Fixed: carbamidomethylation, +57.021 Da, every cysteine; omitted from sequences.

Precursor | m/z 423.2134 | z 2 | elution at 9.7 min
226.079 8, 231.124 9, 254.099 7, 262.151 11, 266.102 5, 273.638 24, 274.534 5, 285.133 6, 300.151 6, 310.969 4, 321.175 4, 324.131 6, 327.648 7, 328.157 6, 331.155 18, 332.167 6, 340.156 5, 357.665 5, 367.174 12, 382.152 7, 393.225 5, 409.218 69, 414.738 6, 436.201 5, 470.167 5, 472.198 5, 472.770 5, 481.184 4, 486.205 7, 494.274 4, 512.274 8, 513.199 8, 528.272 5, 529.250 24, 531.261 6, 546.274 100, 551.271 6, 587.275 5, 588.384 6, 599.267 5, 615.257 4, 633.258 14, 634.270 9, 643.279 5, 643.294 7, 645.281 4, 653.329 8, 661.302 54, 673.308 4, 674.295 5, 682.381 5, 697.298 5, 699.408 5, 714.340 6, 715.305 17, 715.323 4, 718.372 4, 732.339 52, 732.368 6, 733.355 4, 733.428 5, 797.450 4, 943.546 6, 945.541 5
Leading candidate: LADHFSR (confidence 0.99)
PTMs: none; Chemical formula: C37H56N12O11; Calculated monoisotopic mass: 844.4192 Da; Intensity explained: 57%; Backbone bonds with an ion: 5 of 6; Taxon: Homo sapiens; Neutral mass: 844.412 Da; Order taken from the database: S6-R7
Matched peaks: {"y(2) +SR": 262.151, "y(3) +F": 409.218, "y(4) +H": 546.274, "y(4)^2+": 273.638, "y(5) +D": 661.302, "y(5)^2+": 331.155, "y(6) +A": 732.339, "b(3) +LAD": 300.151, "y(4)-18": 528.272, "y(4)-17": 529.250, "y(5)-18": 643.294, "y(6)-17": 715.323, "y(6)-18^2+": 357.665, "internal HF": 285.133, "internal ADH": 324.131}

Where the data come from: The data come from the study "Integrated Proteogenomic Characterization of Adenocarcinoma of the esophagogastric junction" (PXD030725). Origin (species): Homo sapiens. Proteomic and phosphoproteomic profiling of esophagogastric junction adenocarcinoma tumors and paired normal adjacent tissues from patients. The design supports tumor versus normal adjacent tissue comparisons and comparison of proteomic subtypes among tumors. Sample details: material: esophagogastric junction tissue. Proteins were cut into peptides with trypsin. The mass spectrometer used for acquisition was autoflex.